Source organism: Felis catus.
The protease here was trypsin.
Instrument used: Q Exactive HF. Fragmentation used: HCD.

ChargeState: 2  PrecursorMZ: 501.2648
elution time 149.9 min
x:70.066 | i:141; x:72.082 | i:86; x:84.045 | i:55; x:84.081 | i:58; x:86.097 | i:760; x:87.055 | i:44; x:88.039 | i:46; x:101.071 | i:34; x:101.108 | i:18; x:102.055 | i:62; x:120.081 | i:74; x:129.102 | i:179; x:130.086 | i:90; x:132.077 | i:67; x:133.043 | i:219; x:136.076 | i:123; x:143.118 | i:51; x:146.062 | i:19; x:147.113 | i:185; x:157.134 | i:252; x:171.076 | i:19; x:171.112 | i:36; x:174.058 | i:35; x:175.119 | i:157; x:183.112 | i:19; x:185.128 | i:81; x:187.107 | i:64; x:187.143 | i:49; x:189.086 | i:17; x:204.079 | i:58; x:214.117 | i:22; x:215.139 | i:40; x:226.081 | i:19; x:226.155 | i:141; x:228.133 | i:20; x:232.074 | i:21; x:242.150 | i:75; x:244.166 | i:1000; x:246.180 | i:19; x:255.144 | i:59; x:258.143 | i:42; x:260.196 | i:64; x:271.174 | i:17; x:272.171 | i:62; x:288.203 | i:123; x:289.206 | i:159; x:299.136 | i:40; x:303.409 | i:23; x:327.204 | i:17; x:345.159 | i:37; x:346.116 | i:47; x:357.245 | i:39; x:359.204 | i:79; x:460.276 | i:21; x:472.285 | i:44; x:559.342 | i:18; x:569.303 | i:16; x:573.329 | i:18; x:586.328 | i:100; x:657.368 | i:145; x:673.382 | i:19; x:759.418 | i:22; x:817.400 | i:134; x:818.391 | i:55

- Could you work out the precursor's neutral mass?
  1000.515 Da = 2 × (m/z − 1.00728).

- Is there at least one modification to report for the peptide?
  Yes, list carbamidomethylation on C3.

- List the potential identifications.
  ALC[Carbamidomethyl]ANLSPR - 99%

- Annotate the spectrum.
  175.119 y1
272.171 y2
359.204 y3
472.285 y4
586.328 y5
657.368 y6
817.400 y7
185.128 b2
345.159 b3
255.144 y2-NH3
228.133 y4-NH3(2+)
569.303 y5-NH3
157.134 a2
346.116 int. C[Carbamidomethyl]AN
70.066 imm(P)
86.097 imm(L/I)
87.055 imm(N)
133.043 imm(C(cam))